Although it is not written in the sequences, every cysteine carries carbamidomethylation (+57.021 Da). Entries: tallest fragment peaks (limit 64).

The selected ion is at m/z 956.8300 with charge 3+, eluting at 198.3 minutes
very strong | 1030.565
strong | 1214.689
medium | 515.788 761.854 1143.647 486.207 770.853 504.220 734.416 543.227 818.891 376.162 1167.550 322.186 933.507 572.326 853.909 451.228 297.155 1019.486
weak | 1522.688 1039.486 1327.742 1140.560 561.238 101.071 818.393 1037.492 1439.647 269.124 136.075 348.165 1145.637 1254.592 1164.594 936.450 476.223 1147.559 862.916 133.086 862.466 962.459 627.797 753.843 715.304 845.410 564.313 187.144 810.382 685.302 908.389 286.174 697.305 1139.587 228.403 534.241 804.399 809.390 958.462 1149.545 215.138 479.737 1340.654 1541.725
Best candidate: GGGGFGAGPGPGGLQSGQTIALPAQGLIEFR selected as M+1
Confidence in the match: strong, 90%
Elemental formula: C127H199N37O39
Protein match: Transcriptional regulator protein Pur-beta (PURB, Q96QR8)
Measured neutral mass: 2867.468 Da (M+1 peak)
Marked peaks: {"Q immonium": 101.07, "int TI-CO": 187.14, "int TI": 215.14, "int GPGG": 269.12, "int TIA": 286.17, "int PAQ": 297.16, "y2": 322.19, "a5": 348.17, "b5": 376.16, "y3": 451.23, "a7": 476.22, "b7-H2O": 486.21, "b7": 504.22, "y9 2+": 515.79, "b8-H2O": 543.23, "b8": 561.24, "y4": 564.31, "y10 2+": 572.33, "b10-H2O": 697.31, "b10": 715.30, "y6": 734.42, "y7": 862.47, "b13-H2O": 908.39, "y8": 933.51, "y9": 1030.57, "b14": 1039.49, "y10": 1143.65, "b15-H2O": 1149.55, "b15": 1167.55, "y11": 1214.69, "b16": 1254.59, "b18": 1439.65, "b19-H2O": 1522.69}

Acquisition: Taxonomy: Homo sapiens. Digestion enzyme: trypsin. The technique used to fragment the peptides was HCD.